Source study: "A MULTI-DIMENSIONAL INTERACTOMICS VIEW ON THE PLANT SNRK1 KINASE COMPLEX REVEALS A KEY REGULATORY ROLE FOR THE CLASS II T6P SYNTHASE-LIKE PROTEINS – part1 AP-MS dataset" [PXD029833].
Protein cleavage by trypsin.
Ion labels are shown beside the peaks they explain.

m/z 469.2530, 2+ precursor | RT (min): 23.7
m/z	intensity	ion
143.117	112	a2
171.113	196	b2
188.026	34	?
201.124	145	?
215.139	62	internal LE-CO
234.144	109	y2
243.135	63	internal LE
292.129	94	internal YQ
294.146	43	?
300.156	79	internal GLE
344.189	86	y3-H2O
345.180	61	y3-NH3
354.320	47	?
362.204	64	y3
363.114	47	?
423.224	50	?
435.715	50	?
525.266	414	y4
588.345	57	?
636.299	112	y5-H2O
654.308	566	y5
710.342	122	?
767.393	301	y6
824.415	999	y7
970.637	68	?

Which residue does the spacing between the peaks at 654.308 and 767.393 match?
The gap equals 113.085 and corresponds to leucine or isoleucine (L/I), which has a residue mass of 113.084.

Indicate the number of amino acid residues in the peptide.
Its length is 8 residues.

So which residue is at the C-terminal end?
Lysine (K)

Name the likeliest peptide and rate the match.
LGLEYQSK
Conf.: 0.99
Next best: none

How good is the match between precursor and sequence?
A theoretical m/z of 469.2531 puts the error at -0.2 ppm.

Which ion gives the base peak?
The peak at m/z 824.415 comes from y7, that is, the last 7 residues (GLEYQSK), charge 1+.

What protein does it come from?
Probable alpha,alpha-trehalose-phosphate synthase [UDP-forming] 7 (TPS7, Q9LMI0), residues 275 to 282.

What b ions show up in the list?
b2.